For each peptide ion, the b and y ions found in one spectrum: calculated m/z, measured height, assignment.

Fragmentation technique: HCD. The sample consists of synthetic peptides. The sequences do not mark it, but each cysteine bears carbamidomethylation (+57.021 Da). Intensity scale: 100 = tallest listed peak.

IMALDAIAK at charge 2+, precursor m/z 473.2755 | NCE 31
[
(147.113 3) y(1)
(218.150 10) y(2)
(245.132 20) b(2)
(316.169 6) b(3)
(331.234 7) y(3)
(402.271 10) y(4)
(416.733 2) y(8)++
(517.298 10) y(5)
(544.280 1) b(5)
(615.317 3) b(6)
(630.382 17) y(6)
(701.419 100) y(7)
(832.460 43) y(8)
]

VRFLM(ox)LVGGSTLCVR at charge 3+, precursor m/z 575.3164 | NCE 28
[
(175.119 4) y(1)
(202.126 2) b(3)++
(274.155 1) y(4)++
(274.187 2) y(2)
(324.679 2) y(5)++
(332.186 30) b(5)++
(368.195 1) y(6)++
(388.728 21) b(6)++
(434.218 12) y(3)
(438.262 6) b(7)++
(466.773 3) b(8)++
(474.750 1) y(9)++
(516.329 5) b(4)
(547.302 17) y(4)
(648.350 11) y(5)
(663.365 32) b(5)
(735.382 8) y(6)
(775.415 1) b(14)++
(776.449 57) b(6)
(792.403 14) y(7)
(849.425 100) y(8)
(875.517 14) b(7)
(932.539 4) b(8)
(948.493 5) y(9)
(989.560 2) b(9)
]

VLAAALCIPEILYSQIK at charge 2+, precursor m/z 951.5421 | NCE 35
[
(147.113 35) y(1)
(213.160 80) b(2)
(260.197 14) y(2)
(284.197 75) b(3)
(355.234 50) b(4)
(388.255 9) y(3)
(426.271 42) b(5)
(475.287 43) y(4)
(539.355 9) b(6)
(638.351 36) y(5)
(699.386 13) b(7)
(751.435 20) y(6)
(864.519 10) y(7)
(1090.614 100) y(9)
(1203.698 22) y(10)
(1363.729 27) y(11)
(1476.813 13) y(12)
]

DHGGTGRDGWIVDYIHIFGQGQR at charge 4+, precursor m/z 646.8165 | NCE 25
[
(175.119 7) y(1)
(253.093 68) b(2)
(310.115 7) b(3)
(360.199 5) y(3)
(471.749 38) y(8)++
(488.258 5) y(4)
(520.221 6) b(10)++
(545.279 21) y(5)
(576.763 10) b(11)++
(593.945 78) b(16)+++
(609.823 29) y(10)++
(626.297 12) b(12)++
(631.639 47) b(17)+++
(680.662 11) b(18)+++
(683.810 43) b(13)++
(692.347 75) y(6)
(706.361 9) y(18)+++
(716.870 7) y(12)++
(742.356 5) b(20)+++
(759.050 14) y(20)+++
(765.342 28) b(14)++
(773.412 7) y(13)++
(778.058 100) y(21)+++
(805.432 31) y(7)
(821.884 18) b(15)++
(890.414 6) b(16)++
(894.963 6) y(15)++
(942.490 13) y(8)
]

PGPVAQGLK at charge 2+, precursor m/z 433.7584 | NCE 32
[
(147.113 94) y(1)
(155.081 70) b(2)
(252.134 9) b(3)
(356.721 72) y(7)++
(445.277 10) y(4)
(516.314 53) y(5)
(615.382 23) y(6)
(712.435 53) y(7)
(769.457 100) y(8)
]